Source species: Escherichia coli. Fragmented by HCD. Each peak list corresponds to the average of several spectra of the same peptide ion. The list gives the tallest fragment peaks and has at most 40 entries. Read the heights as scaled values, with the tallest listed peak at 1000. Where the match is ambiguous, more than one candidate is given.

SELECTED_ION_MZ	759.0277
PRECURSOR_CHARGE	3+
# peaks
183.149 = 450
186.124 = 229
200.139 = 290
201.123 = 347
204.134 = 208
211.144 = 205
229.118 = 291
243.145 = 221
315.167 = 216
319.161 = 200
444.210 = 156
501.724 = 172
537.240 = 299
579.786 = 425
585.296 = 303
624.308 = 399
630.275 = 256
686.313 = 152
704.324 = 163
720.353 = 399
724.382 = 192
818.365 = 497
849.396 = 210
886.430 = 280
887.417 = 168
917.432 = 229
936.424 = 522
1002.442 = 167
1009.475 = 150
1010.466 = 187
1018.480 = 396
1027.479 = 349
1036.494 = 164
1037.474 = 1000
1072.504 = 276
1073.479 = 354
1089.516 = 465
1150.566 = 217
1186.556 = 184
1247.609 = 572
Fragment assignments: 183.149 = int. PI-CO | 186.124 = y2-H2O | 201.123 = a2 | 204.134 = y2 | 211.144 = int. PI | 229.118 = b2 | 243.145 = int. NK | 315.167 = a3 | 319.161 = y3 | 585.296 = b5 | 624.308 = y12^2 | 720.353 = y7 | 849.396 = y8 | 936.424 = y9 | 1037.474 = y10 | 1150.566 = y11 | 1247.609 = y12
Likeliest peptide: VENKNPGN(deam)SSPITSESNTVDGK (0.75) / VEN(deam)KNPGNSSPITSESNTVDGK (0.05) / VENKN(deam)PGNSSPITSESNTVDGK (0.05)
The site of the modification is ambiguous.